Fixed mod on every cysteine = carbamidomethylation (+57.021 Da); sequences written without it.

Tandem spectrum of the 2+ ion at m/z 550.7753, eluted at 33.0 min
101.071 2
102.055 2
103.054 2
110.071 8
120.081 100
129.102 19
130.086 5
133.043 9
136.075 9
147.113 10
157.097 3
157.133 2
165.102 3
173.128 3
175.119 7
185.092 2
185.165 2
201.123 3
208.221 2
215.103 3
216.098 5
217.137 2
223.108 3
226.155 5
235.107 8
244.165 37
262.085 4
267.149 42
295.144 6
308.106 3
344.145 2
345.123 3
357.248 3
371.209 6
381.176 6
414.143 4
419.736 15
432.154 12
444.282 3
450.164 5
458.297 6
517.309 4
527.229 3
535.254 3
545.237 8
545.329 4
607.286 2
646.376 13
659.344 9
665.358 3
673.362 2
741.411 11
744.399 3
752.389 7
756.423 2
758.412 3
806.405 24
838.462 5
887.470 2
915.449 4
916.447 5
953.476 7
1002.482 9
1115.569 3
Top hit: FFCTTSIPK (confident, 99%)
PTMs: only the fixed ones; Share of listed intensity explained: 60%; Bonds covered: 8 of 8; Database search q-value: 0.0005; Protein: C2 domain-containing protein 5 (C2CD5, Q86YS7); Organism: Homo sapiens; Neutral mass: 1099.536 Da
Annotation: 120.08 (F immonium), 129.10 (y1-H2O), 130.09 (y1-NH3), 133.04 (C(cam) immonium), 147.11 (y1), 173.13 (int SI-CO), 201.12 (int SI), 226.16 (y2-H2O), 244.17 (y2), 262.09 (int CT), 267.15 (a2), 295.14 (b2), 308.11 (int FC), 357.25 (y3), 444.28 (y4), 450.16 (int CTTS), 545.33 (y5), 646.38 (y6), 806.41 (y7), 953.48 (y8)

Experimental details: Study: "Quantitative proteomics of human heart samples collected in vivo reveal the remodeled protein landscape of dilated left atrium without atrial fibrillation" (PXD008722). The sample derives from Homo sapiens. The sample: material: right atrium biopsy; clinical group: mitral valve regurgitation; fraction: 6. Digested with trypsin. Precursors were fragmented using HCD; instrument: Q Exactive.